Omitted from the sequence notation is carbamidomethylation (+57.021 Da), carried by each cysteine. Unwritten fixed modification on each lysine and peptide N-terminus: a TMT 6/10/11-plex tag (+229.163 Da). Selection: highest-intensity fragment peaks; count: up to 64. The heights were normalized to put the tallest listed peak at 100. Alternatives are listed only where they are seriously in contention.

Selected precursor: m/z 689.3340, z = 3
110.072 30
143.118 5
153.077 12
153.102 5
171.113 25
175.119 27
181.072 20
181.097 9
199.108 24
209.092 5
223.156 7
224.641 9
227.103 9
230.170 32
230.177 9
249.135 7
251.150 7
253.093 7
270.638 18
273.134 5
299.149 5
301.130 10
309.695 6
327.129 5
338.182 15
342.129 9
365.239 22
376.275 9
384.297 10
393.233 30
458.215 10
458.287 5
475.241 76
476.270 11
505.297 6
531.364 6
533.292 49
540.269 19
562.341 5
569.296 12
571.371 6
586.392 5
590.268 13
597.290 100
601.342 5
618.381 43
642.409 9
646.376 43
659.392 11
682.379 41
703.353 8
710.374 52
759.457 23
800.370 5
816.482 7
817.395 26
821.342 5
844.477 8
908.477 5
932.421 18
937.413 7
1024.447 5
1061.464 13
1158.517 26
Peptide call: YM[Oxidation]GLPTPEDNLDHYR [99%]
Modified residues: oxidation on M2; Calculated mass: 2064.9778 Da; Precursor error: +1.2 ppm; Explained intensity: 74%; Protein: Dipeptidyl peptidase 4 (DPP4, P27487); Protein positions: 670-684; Taxon: Homo sapiens; Neutral mass: 2064.980 Da; Order taken from the database: P5-T6
Peak assignments: immonium H at 110.072, int. GL-CO at 143.118, int. GL at 171.113, y1 at 175.119, int. PT-H2O at 181.097, int. PT at 199.108, int. PE-H2O at 209.092, int. PE at 227.103, cleaved tag at 230.170, int. DH at 253.093, int. HY-CO at 273.134, int. HY at 301.130, y2 at 338.182, int. PED at 342.129, a1 at 365.239, b1 at 393.233, y3-NH3 at 458.215, y3 at 475.241, b2-CH4SO at 476.270, b3-CH4SO at 533.292, b2 at 540.269, a3 at 569.296, y4 at 590.268, b3 at 597.290, b4-CH4SO at 646.376, a4 at 682.379, y5 at 703.353, b4 at 710.374, y6-NH3 at 800.370, y6 at 817.395, b6-CH4SO at 844.477, b6 at 908.477, y7 at 932.421, y8 at 1061.464, y9 at 1158.517

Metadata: Sample from Homo sapiens. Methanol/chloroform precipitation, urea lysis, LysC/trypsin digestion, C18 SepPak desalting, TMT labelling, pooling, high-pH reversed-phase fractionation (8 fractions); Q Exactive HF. Protease used: trypsin. Spectra were acquired by HCD fragmentation; the instrument was Q Exactive HF.